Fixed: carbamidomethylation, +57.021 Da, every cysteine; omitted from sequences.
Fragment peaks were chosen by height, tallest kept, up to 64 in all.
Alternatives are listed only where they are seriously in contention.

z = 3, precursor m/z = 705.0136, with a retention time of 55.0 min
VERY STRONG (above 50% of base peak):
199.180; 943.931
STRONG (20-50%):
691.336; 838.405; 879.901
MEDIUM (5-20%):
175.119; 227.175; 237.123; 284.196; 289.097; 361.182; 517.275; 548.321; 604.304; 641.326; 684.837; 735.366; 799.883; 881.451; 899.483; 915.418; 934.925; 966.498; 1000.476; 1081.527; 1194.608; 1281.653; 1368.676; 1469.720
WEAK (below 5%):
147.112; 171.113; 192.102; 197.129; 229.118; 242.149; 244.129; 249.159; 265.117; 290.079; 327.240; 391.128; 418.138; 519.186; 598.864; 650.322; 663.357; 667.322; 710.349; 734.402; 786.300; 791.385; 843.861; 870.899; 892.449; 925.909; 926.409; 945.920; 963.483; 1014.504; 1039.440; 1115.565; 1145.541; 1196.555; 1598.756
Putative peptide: LIGACETSSIDKFSSGVADR (firm)
Mods: only the fixed ones | Monoisotopic mass: 2112.0157 Da | Intensity explained: 81% | Cleavages seen: 17 of 19 | Species: Nasonia vitripennis | Residues the ladder does not order: G16-V17, A18-D19
Peak annotations: 171.113 is internal IG | 175.119 is y1+ | 199.180 is a2+ | 227.175 is b2+ | 229.118 is internal ID | 242.149 is internal IGA | 244.129 is internal DK | 284.196 is b3+ | 289.097 is internal GAC | 290.079 is internal CE | 361.182 is y3+ | 391.128 is internal CET | 418.138 is internal GACE | 517.275 is y5+ | 604.304 is y6+ | 641.326 is y12++ | 684.837 is y13++ | 691.336 is y7+ | 735.366 is y14++ | 799.883 is y15++ | 838.405 is y8+ | 870.899 is y16-H2O++ | 879.901 is y16++ | 915.418 is y17++ | 934.925 is y18-H2O++ | 943.931 is y18++ | 966.498 is y9+ | 1000.476 is y19++ | 1081.527 is y10+ | 1194.608 is y11+ | 1281.653 is y12+ | 1368.676 is y13+ | 1469.720 is y14+ | 1598.756 is y15+

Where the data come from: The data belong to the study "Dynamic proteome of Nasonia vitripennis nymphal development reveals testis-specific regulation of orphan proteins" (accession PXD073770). The sample was sourced from Nasonia vitripennis. Proteins were subjected to digestion with trypsin. Run on Q Exactive HF.